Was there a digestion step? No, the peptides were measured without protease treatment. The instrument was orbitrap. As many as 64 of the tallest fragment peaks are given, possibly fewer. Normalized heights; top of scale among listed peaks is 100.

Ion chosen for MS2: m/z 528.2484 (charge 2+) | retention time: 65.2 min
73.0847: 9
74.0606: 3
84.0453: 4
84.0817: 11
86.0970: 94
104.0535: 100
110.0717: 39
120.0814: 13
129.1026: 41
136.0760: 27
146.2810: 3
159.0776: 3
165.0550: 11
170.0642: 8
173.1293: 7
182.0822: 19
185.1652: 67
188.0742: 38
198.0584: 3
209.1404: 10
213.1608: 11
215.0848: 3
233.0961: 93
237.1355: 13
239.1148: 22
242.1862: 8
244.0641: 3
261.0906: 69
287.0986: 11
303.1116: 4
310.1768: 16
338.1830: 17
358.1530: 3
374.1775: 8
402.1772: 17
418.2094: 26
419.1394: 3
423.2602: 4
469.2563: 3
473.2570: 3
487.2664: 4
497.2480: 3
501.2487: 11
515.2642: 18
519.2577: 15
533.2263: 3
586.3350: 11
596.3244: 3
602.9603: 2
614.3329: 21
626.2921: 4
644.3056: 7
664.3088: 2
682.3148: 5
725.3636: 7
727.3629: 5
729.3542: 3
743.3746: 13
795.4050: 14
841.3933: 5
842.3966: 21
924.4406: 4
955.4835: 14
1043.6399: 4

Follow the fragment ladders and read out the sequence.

The neutral mass of the precursor (m/z 528.2484, 2+) is 1054.482 Da.

y ladder (C-terminus first), start = water + proton (19.018):
y1 182.0822: +163.0644 = Y
y3 418.2094: +236.1272 = tentatively H + V, order unknown
y4 519.2577: +101.0483 = T
y5 682.3148: +163.0571 = Y
y6 795.4050: +113.0902 = L/I
y7 924.4406: +129.0356 = E
Last y ion to whole peptide (MH+): 131.05 = M

b series, reading in from the N-terminus, initial value a proton (1.007):
b2 261.0906: +260.0833 = tentatively E + M, order unknown
b3 374.1775: +113.0869 = L/I

The steps fix MELYT{236.1272}Y, where a mass stands for residues that they leave open. L = Leu or Ile.

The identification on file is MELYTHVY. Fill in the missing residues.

236.1272: HV, 236.127 by calculation
Whole peptide: calculated 1054.479 Da, measured 1054.482.

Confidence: 0.99
Ion assignments:
| m/z | ion |
|---|---|
| 182.08 | y1 |
| 418.21 | y3 |
| 519.26 | y4 |
| 682.31 | y5 |
| 795.41 | y6 |
| 924.44 | y7 |
| 261.09 | b2 |
| 374.18 | b3 |
| 501.25 | y4-H2O |
| 664.31 | y5-H2O |
| 233.10 | a2 |
| 209.14 | int HV-CO |
| 237.14 | int HV |
| 239.11 | int TH |
| 338.18 | int THV |
| 402.18 | int YTH |
| 515.26 | int LYTH |
| 74.06 | imm. T |
| 84.05 | imm. E-H2O |
| 86.10 | imm. L/I |
| 104.05 | imm. M |
| 110.07 | imm. H |
| 136.08 | imm. Y |